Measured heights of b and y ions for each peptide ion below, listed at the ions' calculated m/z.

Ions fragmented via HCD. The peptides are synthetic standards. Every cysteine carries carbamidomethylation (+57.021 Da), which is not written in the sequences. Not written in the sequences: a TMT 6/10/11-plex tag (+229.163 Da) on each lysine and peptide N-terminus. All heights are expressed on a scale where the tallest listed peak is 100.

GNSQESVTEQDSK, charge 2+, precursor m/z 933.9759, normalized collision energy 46
287.192, Intensität 36.0 b1
376.276, Intensität 26.0 y1
401.235, Intensität 39.0 b2
463.308, Intensität 100.0 y2
488.267, Intensität 40.0 b3
578.335, Intensität 16.0 y3
616.325, Intensität 43.0 b4
706.393, Intensität 14.0 y4
745.368, Intensität 65.0 b5
832.400, Intensität 45.0 b6
835.436, Intensität 9.0 y5
931.468, Intensität 12.0 b7
936.484, Intensität 9.0 y6
1032.516, Intensität 5.0 b8

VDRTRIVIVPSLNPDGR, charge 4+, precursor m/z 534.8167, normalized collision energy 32
175.119, Intensität 5.0 y1
222.614, Intensität 36.0 y4²⁺
232.140, Intensität 68.0 y2
279.635, Intensität 4.0 y5²⁺
324.205, Intensität 1.0 b6³⁺
347.167, Intensität 14.0 y3
357.228, Intensität 6.0 b7³⁺
394.922, Intensität 18.0 b8³⁺
427.945, Intensität 47.0 b9³⁺
428.220, Intensität 17.0 y8²⁺
429.261, Intensität 2.0 b5²⁺
444.220, Intensität 100.0 y4
460.296, Intensität 24.0 b10³⁺
485.803, Intensität 1.0 b6²⁺
489.307, Intensität 56.0 b11³⁺
527.001, Intensität 13.0 b12³⁺
558.263, Intensität 49.0 y5
565.016, Intensität 43.0 b13³⁺
591.880, Intensität 40.0 b8²⁺
635.709, Intensität 6.0 b15³⁺
641.414, Intensität 68.0 b9²⁺
671.347, Intensität 14.0 y6
689.940, Intensität 2.0 b10²⁺
733.456, Intensität 87.0 b11²⁺
758.379, Intensität 16.0 y7
789.998, Intensität 30.0 b12²⁺
847.020, Intensität 17.0 b13²⁺
855.432, Intensität 20.0 y8

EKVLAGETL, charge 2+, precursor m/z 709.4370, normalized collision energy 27
132.102, Intensität 2.0 y1
233.150, Intensität 14.0 y2
359.213, Intensität 7.0 b1
464.815, Intensität 26.0 b4²⁺
490.251, Intensität 2.0 y5
500.334, Intensität 39.0 b5²⁺
528.845, Intensität 14.0 b6²⁺
593.366, Intensität 100.0 b7²⁺
603.335, Intensität 3.0 y6
643.890, Intensität 96.0 b8²⁺
716.471, Intensität 3.0 b2
815.539, Intensität 4.0 b3
928.623, Intensität 5.0 b4
999.660, Intensität 3.0 b5
1056.682, Intensität 2.0 b6
1059.661, Intensität 2.0 y8
1185.724, Intensität 5.0 b7

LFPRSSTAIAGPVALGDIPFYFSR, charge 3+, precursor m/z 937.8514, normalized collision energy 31
175.119, Intensität 5.0 y1
262.151, Intensität 3.0 y2
343.254, Intensität 7.0 b1
372.242, Intensität 4.0 b4²⁺
408.706, Intensität 5.0 y6²⁺
409.219, Intensität 5.0 y3
459.274, Intensität 1.0 b6²⁺
490.323, Intensität 5.0 b2
509.798, Intensität 2.0 b7²⁺
545.316, Intensität 8.0 b8²⁺
572.283, Intensität 4.0 y4
601.858, Intensität 23.0 b9²⁺
637.377, Intensität 30.0 b10²⁺
665.888, Intensität 50.0 b11²⁺
714.414, Intensität 14.0 b12²⁺
719.351, Intensität 3.0 y5
741.393, Intensität 11.0 y13²⁺
763.948, Intensität 76.0 b13²⁺
769.904, Intensität 4.0 y14²⁺
799.467, Intensität 100.0 b14²⁺
816.404, Intensität 57.0 y6
856.009, Intensität 49.0 b15²⁺
884.520, Intensität 14.0 b16²⁺
929.488, Intensität 52.0 y7
942.033, Intensität 83.0 b17²⁺
998.575, Intensität 30.0 b18²⁺
1044.515, Intensität 15.0 y8
1047.101, Intensität 1.0 b19²⁺
1089.625, Intensität 5.0 b8
1101.536, Intensität 73.0 y9
1120.636, Intensität 3.0 b20²⁺
1161.616, Intensität 4.0 y22²⁺
1202.709, Intensität 14.0 b9
1214.620, Intensität 40.0 y10
1235.150, Intensität 8.0 y23²⁺
1273.747, Intensität 20.0 b10
1275.702, Intensität 2.0 b22²⁺
1285.658, Intensität 36.0 y11
1319.218, Intensität 2.0 b23²⁺
1330.768, Intensität 25.0 b11
1384.726, Intensität 6.0 y12
1481.779, Intensität 9.0 y13
1526.889, Intensität 3.0 b13
1538.800, Intensität 10.0 y14
1597.926, Intensität 2.0 b14
1609.837, Intensität 5.0 y15

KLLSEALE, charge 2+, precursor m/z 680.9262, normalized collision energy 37
148.060, Intensität 7.0 y1
261.145, Intensität 9.0 y2
450.818, Intensität 16.0 b4²⁺
515.339, Intensität 100.0 b5²⁺
550.858, Intensität 93.0 b6²⁺
587.428, Intensität 6.0 b1
607.400, Intensität 21.0 b7²⁺
700.512, Intensität 3.0 b2
813.596, Intensität 3.0 b3
900.628, Intensität 2.0 b4
1029.671, Intensität 5.0 b5
1100.708, Intensität 4.0 b6